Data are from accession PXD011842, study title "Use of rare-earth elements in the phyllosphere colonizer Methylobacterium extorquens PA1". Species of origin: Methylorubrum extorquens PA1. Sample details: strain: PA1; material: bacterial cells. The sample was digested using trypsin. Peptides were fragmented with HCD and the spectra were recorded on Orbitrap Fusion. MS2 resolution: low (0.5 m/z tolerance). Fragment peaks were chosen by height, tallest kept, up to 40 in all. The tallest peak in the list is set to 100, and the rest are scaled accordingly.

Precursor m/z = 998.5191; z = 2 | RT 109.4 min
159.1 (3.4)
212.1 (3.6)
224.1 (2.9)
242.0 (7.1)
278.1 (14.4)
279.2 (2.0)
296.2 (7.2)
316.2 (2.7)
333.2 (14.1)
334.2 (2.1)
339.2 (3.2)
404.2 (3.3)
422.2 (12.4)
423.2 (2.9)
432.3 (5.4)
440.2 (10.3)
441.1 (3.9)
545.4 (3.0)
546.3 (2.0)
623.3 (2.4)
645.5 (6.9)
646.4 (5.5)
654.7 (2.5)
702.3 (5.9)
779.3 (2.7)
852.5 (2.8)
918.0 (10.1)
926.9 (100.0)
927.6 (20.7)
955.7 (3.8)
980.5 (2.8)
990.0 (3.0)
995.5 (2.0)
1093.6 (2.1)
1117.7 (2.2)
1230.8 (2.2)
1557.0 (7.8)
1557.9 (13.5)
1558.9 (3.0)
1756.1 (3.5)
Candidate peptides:
1) SGPPTPDDLDELLTLVWK (firm)
Precursor error: +1.8 ppm
Backbone bonds with an ion: 9 of 17
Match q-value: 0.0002
Observed mass: 1995.024 Da
Order not shown by the fragments: S1-G2, P6-D10, E11-L13, W17-K18
Ion assignments: imm W = 159.1, b3-H2O = 224.1, b3 = 242.0, y2-NH3 = 316.2, y2 = 333.2, b4 = 339.2, b5-H2O = 422.2, y3 = 432.3, b5 = 440.2, b5 isotope = 441.1, y4 = 545.4, y5 = 646.4, y16-H2O++ or y16-NH3++ = 918.0, y16++ = 926.9, b10 = 995.5, y13 = 1557.0